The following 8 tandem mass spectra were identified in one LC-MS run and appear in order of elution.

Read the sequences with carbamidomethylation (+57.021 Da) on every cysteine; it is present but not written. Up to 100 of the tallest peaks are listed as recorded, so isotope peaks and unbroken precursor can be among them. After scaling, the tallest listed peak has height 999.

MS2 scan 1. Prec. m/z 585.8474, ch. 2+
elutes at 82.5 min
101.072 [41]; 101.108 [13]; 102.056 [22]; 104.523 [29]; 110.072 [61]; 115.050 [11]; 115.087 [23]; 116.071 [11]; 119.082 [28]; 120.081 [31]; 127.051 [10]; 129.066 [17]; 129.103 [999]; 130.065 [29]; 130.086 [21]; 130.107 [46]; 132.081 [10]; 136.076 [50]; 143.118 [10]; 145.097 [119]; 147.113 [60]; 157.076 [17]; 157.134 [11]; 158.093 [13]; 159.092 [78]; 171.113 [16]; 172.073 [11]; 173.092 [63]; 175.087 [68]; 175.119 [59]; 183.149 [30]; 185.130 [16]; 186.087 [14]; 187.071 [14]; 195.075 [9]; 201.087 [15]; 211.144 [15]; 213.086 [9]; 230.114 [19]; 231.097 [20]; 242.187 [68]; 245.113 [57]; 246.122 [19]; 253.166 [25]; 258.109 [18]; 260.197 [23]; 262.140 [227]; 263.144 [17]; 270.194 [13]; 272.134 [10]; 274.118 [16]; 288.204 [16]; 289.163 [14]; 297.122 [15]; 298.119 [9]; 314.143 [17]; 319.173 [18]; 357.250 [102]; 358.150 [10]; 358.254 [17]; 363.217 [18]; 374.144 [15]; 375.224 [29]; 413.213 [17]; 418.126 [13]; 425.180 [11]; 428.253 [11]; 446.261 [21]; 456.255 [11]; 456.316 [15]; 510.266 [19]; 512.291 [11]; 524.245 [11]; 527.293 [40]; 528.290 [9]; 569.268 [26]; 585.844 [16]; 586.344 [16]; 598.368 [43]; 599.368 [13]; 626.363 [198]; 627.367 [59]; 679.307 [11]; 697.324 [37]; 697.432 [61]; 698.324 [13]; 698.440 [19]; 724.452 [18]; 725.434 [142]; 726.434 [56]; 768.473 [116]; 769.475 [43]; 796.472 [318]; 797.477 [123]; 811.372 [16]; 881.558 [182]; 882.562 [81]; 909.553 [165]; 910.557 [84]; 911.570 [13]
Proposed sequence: KQVAGLQALDK
Est. probability: 0.90
Modifications: none; Taxon: Bordetella bronchiseptica
Assignments: {"147.113": "y1", "262.140": "y2", "375.224": "y3", "446.261": "y4", "725.434": "b7", "363.217": "b7++", "796.472": "b8", "909.553": "b9", "129.103": "y1-H2O", "130.086": "y1-NH3", "245.113": "y2-NH3", "428.253": "y4-H2O", "101.108": "a1", "697.432": "a7", "768.473": "a8", "881.558": "a9", "585.844": "precursor++", "101.072": "immonium Q", "130.107": "y1-H2O M+1", "263.144": "y2 M+1", "586.344": "precursor++ M+1", "698.440": "a7 M+1", "726.434": "b7 M+1", "769.475": "a8 M+1", "797.477": "b8 M+1", "882.562": "a9 M+1", "910.557": "b9 M+1"}

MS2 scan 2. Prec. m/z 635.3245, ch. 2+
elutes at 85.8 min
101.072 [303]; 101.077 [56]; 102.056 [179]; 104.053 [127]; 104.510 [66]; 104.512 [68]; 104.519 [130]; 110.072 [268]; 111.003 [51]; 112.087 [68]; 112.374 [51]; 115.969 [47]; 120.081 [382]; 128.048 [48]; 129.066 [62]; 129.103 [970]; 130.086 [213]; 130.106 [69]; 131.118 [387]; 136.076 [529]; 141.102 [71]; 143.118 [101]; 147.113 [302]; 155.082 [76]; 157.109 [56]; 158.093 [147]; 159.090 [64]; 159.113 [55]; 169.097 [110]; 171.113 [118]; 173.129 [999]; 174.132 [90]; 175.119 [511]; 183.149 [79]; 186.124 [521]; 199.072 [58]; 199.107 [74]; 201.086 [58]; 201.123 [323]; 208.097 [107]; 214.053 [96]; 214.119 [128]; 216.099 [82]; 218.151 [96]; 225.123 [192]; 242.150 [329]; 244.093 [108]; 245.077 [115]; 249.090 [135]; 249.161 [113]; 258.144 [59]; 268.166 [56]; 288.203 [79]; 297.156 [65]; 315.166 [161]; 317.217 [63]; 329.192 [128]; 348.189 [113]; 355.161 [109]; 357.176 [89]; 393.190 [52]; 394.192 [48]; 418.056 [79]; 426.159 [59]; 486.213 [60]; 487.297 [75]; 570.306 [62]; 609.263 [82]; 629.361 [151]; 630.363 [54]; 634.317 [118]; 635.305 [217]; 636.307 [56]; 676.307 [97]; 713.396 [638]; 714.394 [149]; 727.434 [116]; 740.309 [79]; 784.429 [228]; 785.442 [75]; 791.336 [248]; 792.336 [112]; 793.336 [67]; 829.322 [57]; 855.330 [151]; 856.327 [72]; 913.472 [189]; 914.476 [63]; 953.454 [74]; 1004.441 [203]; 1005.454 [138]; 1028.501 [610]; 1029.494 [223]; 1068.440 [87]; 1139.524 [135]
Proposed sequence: LQDEAPEQALR
Est. probability: 0.99
Modifications: none; Taxon: Bordetella bronchiseptica
Assignments: {"175.119": "y1", "288.203": "y2", "487.297": "y4", "713.396": "y6", "784.429": "y7", "913.472": "y8", "1028.501": "y9", "242.150": "b2", "357.176": "b3", "486.213": "b4", "157.109": "y1-H2O", "158.093": "y1-NH3", "1139.524": "y10-NH3", "225.123": "b2-NH3", "355.161": "internal PEQ", "101.072": "immonium Q", "102.056": "immonium E", "112.087": "immonium R-NH3", "714.394": "y6 M+1", "914.476": "y8 M+1"}
Probable second peptide in the scan: TVNVDM[Oxidation]TDAMR [z=2] - b2 201.123, b3 315.166, y6 740.309, y7 855.330, y9 1068.440

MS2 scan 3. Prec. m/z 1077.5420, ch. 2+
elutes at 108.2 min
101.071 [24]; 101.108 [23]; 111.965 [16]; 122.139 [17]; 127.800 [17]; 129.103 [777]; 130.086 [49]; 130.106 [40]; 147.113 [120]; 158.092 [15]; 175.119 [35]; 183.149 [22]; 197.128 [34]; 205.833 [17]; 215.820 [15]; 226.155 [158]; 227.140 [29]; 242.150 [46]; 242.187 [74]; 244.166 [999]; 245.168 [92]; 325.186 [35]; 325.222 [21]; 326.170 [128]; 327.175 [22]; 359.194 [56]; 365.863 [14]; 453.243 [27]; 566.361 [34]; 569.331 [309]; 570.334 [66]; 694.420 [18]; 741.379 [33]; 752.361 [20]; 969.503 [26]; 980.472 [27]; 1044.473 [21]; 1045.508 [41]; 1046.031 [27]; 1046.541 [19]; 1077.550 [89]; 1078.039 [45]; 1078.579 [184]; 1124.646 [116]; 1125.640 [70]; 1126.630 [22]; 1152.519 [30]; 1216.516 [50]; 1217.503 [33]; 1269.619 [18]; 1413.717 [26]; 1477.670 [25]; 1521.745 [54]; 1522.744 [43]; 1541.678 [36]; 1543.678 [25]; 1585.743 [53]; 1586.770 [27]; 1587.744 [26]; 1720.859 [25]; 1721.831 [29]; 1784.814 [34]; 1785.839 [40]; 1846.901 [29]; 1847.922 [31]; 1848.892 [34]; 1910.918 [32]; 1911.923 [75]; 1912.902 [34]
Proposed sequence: GAIKPVQQM[Oxidation]SEEVGDPIDPK
Est. probability: 0.99
Modifications: oxidation on M9; Taxon: Bordetella bronchiseptica
Assignments: {"147.113": "y1", "244.166": "y2", "359.194": "y3", "569.331": "y5", "741.379": "y7", "1784.814": "y16", "1912.902": "y17", "242.150": "b3", "566.361": "b6", "694.420": "b7", "969.503": "b9", "1413.717": "b13", "1585.743": "b15", "1910.918": "b18", "129.103": "y1-H2O", "130.086": "y1-NH3", "226.155": "y2-H2O", "227.140": "y2-NH3", "1521.745": "b15-CH4SO", "101.071": "a2", "197.128": "internal PV", "242.187": "internal IK", "325.186": "internal PVQ", "325.222": "internal KPV", "326.170": "internal DPI", "453.243": "internal PVQQ", "101.108": "immonium K", "130.106": "y1-H2O M+1", "245.168": "y2 M+1", "327.175": "internal DPI M+1", "570.334": "y5 M+1", "1522.744": "b15-CH4SO M+1"}

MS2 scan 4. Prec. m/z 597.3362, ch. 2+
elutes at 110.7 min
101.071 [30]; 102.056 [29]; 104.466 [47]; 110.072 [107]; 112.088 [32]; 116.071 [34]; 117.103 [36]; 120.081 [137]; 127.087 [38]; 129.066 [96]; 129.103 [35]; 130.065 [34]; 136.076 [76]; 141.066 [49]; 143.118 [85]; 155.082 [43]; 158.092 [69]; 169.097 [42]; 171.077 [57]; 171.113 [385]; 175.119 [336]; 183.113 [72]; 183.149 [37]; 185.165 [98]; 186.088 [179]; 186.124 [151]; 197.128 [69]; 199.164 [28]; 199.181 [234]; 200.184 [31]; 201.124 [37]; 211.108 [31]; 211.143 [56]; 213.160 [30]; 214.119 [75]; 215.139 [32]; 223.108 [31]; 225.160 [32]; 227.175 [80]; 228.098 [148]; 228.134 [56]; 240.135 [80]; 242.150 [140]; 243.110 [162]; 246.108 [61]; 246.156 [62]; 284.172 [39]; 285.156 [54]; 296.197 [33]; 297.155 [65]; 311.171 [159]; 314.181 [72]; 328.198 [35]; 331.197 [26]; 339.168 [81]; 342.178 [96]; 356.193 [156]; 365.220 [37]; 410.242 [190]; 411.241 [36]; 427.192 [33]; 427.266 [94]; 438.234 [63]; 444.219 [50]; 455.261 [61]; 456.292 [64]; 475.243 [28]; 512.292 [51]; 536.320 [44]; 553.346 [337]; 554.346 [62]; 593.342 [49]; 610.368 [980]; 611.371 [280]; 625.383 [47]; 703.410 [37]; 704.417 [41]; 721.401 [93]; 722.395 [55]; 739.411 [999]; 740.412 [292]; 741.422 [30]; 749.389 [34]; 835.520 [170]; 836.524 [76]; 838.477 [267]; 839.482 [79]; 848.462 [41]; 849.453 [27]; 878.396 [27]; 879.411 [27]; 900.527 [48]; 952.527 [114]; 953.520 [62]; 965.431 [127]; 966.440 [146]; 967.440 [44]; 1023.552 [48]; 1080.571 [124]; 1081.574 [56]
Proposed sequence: LGANVEGPPLAR
Est. probability: 0.99
Modifications: none; Taxon: Bordetella bronchiseptica
Assignments: {"175.119": "y1", "246.156": "y2", "456.292": "y4", "553.346": "y5", "610.368": "y6", "739.411": "y7", "838.477": "y8", "952.527": "y9", "1023.552": "y10", "1080.571": "y11", "171.113": "b2", "242.150": "b3", "356.193": "b4", "455.261": "b5", "158.092": "y1-NH3", "536.320": "y5-NH3", "593.342": "y6-NH3", "721.401": "y7-H2O", "339.168": "b4-NH3", "438.234": "b5-NH3", "143.118": "a2", "328.198": "a4", "427.266": "a5", "101.071": "internal GA-CO", "127.087": "internal GP-CO", "129.066": "internal GA", "155.082": "internal GP", "183.149": "internal PL-CO", "186.088": "internal AN", "186.124": "internal NV-CO", "211.143": "internal PL", "214.119": "internal NV", "243.110": "internal GAN", "285.156": "internal ANV", "342.178": "internal GANV", "365.220": "internal GPPL", "102.056": "immonium E", "112.088": "immonium R-NH3", "554.346": "y5 M+1", "611.371": "y6 M+1", "740.412": "y7 M+1", "741.422": "y7 M+2", "839.482": "y8 M+1", "1081.574": "y11 M+1"}

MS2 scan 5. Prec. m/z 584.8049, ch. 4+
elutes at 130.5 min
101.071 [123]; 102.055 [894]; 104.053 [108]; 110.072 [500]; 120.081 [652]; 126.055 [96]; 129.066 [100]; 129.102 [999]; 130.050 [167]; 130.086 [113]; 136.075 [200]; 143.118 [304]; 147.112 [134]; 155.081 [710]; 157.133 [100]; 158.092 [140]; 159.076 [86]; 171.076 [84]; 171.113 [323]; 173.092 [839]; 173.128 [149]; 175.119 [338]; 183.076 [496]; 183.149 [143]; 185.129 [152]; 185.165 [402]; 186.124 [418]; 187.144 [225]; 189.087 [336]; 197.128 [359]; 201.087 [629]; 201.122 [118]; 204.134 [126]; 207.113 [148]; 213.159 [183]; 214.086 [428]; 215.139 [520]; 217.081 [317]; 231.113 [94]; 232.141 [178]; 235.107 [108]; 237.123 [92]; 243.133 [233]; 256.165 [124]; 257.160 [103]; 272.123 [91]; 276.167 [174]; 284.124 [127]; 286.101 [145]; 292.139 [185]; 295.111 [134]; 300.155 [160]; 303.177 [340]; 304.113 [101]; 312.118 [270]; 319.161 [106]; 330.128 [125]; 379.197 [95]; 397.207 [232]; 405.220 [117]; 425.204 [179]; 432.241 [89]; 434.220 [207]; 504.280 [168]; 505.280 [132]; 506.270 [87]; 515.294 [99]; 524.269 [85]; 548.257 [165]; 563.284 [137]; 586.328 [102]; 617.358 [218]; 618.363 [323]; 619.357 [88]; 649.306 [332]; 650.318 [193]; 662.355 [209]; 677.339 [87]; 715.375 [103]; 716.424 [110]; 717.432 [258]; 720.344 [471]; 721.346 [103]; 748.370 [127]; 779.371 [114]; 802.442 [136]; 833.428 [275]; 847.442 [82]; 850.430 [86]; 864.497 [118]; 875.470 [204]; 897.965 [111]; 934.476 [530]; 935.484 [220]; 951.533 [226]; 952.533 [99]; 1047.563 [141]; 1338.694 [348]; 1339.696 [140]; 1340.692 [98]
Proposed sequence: EAEIVAEAGKPGHITIATNMAGR
Est. probability: 0.99
Modifications: none; Taxon: Bordetella bronchiseptica
Assignments: {"175.119": "y1", "232.141": "y2", "303.177": "y3", "434.220": "y4", "548.257": "y5", "649.306": "y6", "720.344": "y7", "833.428": "y8", "934.476": "y9", "1047.563": "y10", "1338.694": "y13", "897.965": "y18++", "201.087": "b2", "330.128": "b3", "158.092": "y1-NH3", "183.076": "b2-H2O", "312.118": "b3-H2O", "425.204": "b4-H2O", "524.269": "b5-H2O", "102.055": "a1", "173.092": "a2", "257.160": "internal AGK", "272.123": "internal AEA", "292.139": "internal PGH", "300.155": "internal VAE", "506.270": "internal PGHIT", "619.357": "internal PGHITI", "104.053": "immonium M", "110.072": "immonium H", "721.346": "y7 M+1", "935.484": "y9 M+1", "1339.696": "y13 M+1", "1340.692": "y13 M+2"}
Probable second peptide in the scan: SESFVLVETR [z=2] - b2 217.081, y2 276.167, b3 304.113, y4 504.280, y5 617.358, y6 716.424

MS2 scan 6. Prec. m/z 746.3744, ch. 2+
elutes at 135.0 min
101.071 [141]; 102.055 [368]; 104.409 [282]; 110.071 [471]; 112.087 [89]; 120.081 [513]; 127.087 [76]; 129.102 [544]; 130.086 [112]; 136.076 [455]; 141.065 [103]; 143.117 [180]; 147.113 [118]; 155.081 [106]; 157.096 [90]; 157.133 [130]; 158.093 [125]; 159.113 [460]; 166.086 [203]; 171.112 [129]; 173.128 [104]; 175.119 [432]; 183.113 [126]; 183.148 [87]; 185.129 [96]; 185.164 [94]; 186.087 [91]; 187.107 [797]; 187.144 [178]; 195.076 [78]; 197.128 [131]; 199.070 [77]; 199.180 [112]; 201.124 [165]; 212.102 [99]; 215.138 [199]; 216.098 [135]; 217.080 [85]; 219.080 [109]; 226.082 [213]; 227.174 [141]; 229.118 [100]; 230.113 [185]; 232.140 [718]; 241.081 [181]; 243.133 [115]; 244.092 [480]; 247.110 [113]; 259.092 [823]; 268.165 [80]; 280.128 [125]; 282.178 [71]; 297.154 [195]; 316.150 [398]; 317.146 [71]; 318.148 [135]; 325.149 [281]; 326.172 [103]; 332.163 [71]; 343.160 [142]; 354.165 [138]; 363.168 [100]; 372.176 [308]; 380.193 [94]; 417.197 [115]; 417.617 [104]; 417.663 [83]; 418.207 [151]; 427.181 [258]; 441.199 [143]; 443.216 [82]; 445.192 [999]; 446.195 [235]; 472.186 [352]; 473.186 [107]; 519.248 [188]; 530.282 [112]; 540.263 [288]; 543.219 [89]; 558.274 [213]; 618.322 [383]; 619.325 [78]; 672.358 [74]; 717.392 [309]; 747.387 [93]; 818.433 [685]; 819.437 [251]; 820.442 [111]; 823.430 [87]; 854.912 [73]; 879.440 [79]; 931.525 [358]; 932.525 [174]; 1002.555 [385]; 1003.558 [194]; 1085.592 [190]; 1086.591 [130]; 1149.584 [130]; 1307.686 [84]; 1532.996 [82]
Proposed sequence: ENVM[Oxidation]ALTVVTADGR
Est. probability: 0.99
Modifications: oxidation on M4; Taxon: Bordetella bronchiseptica
Assignments: {"175.119": "y1", "232.140": "y2", "418.207": "y4", "519.248": "y5", "618.322": "y6", "717.392": "y7", "818.433": "y8", "931.525": "y9", "1002.555": "y10", "1149.584": "y11", "244.092": "b2", "343.160": "b3", "158.093": "y1-NH3", "1085.592": "y11-CH4SO", "226.082": "b2-H2O", "325.149": "b3-H2O", "472.186": "b4-H2O", "543.219": "b5-H2O", "102.055": "a1", "216.098": "a2", "318.148": "internal VM[Oxidation]A", "332.163": "internal M[Oxidation]AL", "112.087": "immonium R-NH3", "473.186": "b4-H2O M+1", "619.325": "y6 M+1", "819.437": "y8 M+1", "820.442": "y8 M+2", "932.525": "y9 M+1", "1003.558": "y10 M+1", "1086.591": "y11-CH4SO M+1"}

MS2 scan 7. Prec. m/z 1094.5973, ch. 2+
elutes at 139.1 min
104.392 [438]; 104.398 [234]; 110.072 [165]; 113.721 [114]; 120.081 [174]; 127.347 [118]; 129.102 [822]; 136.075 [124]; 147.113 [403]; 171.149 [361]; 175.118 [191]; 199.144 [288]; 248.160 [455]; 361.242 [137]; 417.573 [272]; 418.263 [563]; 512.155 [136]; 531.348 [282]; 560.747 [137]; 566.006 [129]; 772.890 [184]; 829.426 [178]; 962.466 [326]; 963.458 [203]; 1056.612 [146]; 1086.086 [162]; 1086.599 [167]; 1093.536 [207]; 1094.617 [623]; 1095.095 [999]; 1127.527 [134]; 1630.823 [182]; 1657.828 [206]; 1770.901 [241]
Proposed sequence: VVAEDKRPASYDNVLLGITK
Est. probability: 0.90
Modifications: none; Taxon: Bordetella bronchiseptica
Assignments: {"147.113": "y1", "248.160": "y2", "361.242": "y3", "418.263": "y4", "531.348": "y5", "199.144": "b2", "772.890": "b14++", "1657.828": "b15", "829.426": "b15++", "129.102": "y1-H2O", "171.149": "a2", "1086.086": "precursor-NH3++", "136.075": "immonium Y"}

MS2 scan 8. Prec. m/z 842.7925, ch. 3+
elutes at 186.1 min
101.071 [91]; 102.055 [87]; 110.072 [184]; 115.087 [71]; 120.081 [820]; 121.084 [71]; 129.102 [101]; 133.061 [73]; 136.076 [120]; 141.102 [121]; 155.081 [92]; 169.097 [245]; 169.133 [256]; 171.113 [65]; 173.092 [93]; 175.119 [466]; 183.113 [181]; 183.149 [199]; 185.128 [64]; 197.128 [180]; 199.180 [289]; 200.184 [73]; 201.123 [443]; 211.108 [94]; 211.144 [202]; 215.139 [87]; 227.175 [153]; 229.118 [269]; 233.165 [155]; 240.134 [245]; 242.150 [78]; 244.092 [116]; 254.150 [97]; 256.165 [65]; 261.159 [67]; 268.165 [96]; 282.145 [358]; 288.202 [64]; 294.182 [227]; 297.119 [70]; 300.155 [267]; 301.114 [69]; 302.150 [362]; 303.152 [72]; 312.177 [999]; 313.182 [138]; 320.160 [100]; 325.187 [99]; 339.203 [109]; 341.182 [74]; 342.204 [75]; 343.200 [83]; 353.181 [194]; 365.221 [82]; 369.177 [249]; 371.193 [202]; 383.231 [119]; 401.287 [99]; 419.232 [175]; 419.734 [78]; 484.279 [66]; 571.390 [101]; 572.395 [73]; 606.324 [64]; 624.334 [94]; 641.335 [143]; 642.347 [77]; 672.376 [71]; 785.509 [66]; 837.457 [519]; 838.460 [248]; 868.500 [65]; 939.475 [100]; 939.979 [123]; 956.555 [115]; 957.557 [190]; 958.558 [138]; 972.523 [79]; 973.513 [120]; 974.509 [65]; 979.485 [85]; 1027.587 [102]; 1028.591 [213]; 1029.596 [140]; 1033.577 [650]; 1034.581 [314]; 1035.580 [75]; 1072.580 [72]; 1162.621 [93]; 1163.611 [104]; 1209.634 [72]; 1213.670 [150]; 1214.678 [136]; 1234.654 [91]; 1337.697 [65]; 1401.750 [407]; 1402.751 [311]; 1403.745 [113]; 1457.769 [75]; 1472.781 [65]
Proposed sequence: EVAALTGTPLTAPAAEPVPVTIDHR
Est. probability: 0.99
Modifications: none; Taxon: Bordetella bronchiseptica
Assignments: {"175.119": "y1", "312.177": "y2", "641.335": "y5", "837.457": "y7", "419.232": "y7++", "1033.577": "y9", "1162.621": "y10", "1401.750": "y13", "1472.781": "y14", "229.118": "b2", "300.155": "b3", "371.193": "b4", "484.279": "b5", "642.347": "b7", "211.108": "b2-H2O", "282.145": "b3-H2O", "353.181": "b4-H2O", "624.334": "b7-H2O", "102.055": "a1", "201.123": "a2", "343.200": "a4", "141.102": "internal AP-CO", "155.081": "internal TA-H2O", "169.097": "internal AP", "169.133": "internal PV-CO", "171.113": "internal VA", "173.092": "internal TA", "183.149": "internal PL-CO", "185.128": "internal AL", "197.128": "internal PV", "211.144": "internal PL", "215.139": "internal LT", "240.134": "internal APA", "242.150": "internal VAA", "256.165": "internal AAL", "294.182": "internal PVP", "341.182": "internal TAPA", "369.177": "internal PAAE", "383.231": "internal PLTA", "110.072": "immonium H", "313.182": "y2 M+1", "419.734": "y7++ M+1", "838.460": "y7 M+1", "1034.581": "y9 M+1", "1035.580": "y9 M+2", "1402.751": "y13 M+1", "1403.745": "y13 M+2"}
Probable second peptide in the scan: LLDQGQAGDNVGILLR [z=2] - b2 227.175, y2 288.202, b3 342.204, y3 401.287, y5 571.390, y9 956.555, y10 1027.587

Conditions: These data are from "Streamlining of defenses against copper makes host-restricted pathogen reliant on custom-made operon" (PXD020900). Sample source (organism): Bordetella bronchiseptica. The study examines how Bordetella species cope with copper excess. Bacteria grown in Stainer-Scholte medium with or without 2 mM CuSO4 were analysed by shotgun proteomics of soluble and insoluble fractions to find copper-induced proteins. Sample details: material: cells; medium: Stainer-Scholte medium. Enzyme: trypsin. MS used: Q Exactive.